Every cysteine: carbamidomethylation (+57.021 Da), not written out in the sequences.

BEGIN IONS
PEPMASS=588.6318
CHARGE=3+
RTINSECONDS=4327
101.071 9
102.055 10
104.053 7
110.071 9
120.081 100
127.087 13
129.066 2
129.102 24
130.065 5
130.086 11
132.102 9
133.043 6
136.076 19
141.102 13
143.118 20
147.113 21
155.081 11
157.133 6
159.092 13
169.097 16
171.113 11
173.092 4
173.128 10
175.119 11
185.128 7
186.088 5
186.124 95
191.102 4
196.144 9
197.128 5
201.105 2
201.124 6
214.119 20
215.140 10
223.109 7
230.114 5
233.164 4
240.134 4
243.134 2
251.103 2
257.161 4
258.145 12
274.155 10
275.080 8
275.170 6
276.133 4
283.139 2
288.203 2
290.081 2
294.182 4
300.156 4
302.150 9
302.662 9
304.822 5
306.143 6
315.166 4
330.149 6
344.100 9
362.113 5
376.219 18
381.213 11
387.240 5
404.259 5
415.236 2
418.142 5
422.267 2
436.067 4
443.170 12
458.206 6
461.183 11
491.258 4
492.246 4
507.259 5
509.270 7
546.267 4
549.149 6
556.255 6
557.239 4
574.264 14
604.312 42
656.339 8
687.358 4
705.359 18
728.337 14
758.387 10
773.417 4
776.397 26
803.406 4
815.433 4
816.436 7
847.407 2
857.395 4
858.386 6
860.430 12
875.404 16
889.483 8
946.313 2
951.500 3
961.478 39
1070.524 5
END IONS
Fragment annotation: imm(Q) at 101.071, imm(M) at 104.053, imm(F) at 120.081, y1-H2O at 129.102, y1-NH3 at 130.086, a1 at 133.043, y1 at 147.113, y2-H2O at 257.161, y2-NH3 at 258.145, b2 at 275.080, y2 at 275.170, PGF internal at 302.150, y5++ at 302.662, TPM internal at 330.149, b3-H2O at 344.100, b3 at 362.113, y3 at 376.219, LPGF internal at 415.236, b4-H2O at 443.170, PMTQ internal at 458.206, b4 at 461.183, y4 at 507.259, a5 at 546.267, b5-H2O at 556.255, b5-NH3 at 557.239, b5 at 574.264, y5 at 604.312, y6 at 705.359, b7 at 728.337, y7-H2O at 758.387, y7 at 776.397, a8 at 847.407, b8-H2O at 857.395, b8-NH3 at 858.386, b8 at 875.404, y8 at 889.483
Proposed peptide: CNSVLPGFIATPMTQK (almost certain)
Modified residues: only the fixed ones | Formula: C77H126N20O23S2 | Calculated mass: 1762.8746 Da | Precursor mass error: -0.6 ppm | Intensity explained: 46% | Cleavages seen: 13 of 15 | Taxon: Homo sapiens | Observed mass: 1762.874 Da | Order not shown by the fragments: C1-N2, P6-G7

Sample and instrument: The sample derives from Homo sapiens. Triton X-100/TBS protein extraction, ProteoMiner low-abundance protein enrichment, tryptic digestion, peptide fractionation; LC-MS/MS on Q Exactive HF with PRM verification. Sample details: material: liver tissue; method: LC-MS/MS, Q Exactive HF. Protease for the digest: trypsin. Spectra were acquired by HCD fragmentation.